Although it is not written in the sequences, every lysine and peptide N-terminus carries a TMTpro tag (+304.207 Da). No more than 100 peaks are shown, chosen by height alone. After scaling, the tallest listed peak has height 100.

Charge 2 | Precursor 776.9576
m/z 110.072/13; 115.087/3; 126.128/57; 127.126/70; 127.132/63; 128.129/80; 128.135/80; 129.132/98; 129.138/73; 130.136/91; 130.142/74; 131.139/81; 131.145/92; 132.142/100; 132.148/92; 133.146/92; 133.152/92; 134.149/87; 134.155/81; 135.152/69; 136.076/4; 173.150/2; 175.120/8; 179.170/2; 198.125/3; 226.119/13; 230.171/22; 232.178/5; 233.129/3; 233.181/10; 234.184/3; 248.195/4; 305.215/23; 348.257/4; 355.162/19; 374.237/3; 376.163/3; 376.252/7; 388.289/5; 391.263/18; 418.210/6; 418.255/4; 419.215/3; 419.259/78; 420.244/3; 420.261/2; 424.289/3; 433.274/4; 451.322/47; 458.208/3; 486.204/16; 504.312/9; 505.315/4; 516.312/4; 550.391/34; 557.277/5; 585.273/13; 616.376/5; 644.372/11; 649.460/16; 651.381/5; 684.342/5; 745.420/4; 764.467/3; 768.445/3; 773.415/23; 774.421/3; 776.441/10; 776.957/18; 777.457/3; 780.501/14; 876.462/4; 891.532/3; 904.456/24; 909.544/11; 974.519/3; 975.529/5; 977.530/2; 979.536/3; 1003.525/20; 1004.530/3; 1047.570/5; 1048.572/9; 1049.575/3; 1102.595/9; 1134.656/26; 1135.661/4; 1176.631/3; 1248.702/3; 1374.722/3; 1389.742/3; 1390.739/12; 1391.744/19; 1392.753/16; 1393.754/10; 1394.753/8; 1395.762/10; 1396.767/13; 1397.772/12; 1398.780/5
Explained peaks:
451.322,y1
550.391,y2
649.460,y3
780.501,y4
909.544,y5
1134.656,y7
419.259,b1
516.312,b2
644.372,b3
773.415,b4
904.456,b5
1003.525,b6
1102.595,b7
891.532,y5-H2O
391.263,a1
616.376,a3
745.420,a4
876.462,a5
975.529,a6
768.445,precursor-NH3++
776.957,precursor++
198.125,int. PQ-CO
226.119,int. PQ
355.162,int. PQE
486.204,int. PQEM
585.273,int. PQEMV
684.342,int. PQEMVV
305.215,cleaved tag
126.128,reporter ion
127.126,reporter ion
127.132,reporter ion
128.129,reporter ion
128.135,reporter ion
129.132,reporter ion
129.138,reporter ion
130.136,reporter ion
130.142,reporter ion
131.139,reporter ion
131.145,reporter ion
132.142,reporter ion
132.148,reporter ion
133.146,reporter ion
133.152,reporter ion
134.149,reporter ion
134.155,reporter ion
135.152,reporter ion
420.261,b1 iso1
774.421,b4 iso1
777.457,precursor++ iso1
1004.530,b6 iso1
1135.661,y7 iso1
First choice: NPQEMVVK (firm)
Modified residues: only the fixed ones | Theoretical neutral mass: 1551.8940 Da | Precursor mass error: +4.3 ppm | Backbone bonds with an ion: 7 of 7 | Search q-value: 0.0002 | From protein: Activating signal cointegrator 1 (Trip4, Q9QXN3) | Taxon: Mus musculus | Observed mass: 1551.901 Da

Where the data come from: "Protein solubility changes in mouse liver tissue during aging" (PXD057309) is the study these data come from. Origin (species): Mus musculus. Experimental condition: run type: fraction series; material: liver; fraction: 40. The proteins had been digested by trypsin. The mass spectrometer used was Orbitrap Exploris 480, with HCD as the fragmentation method.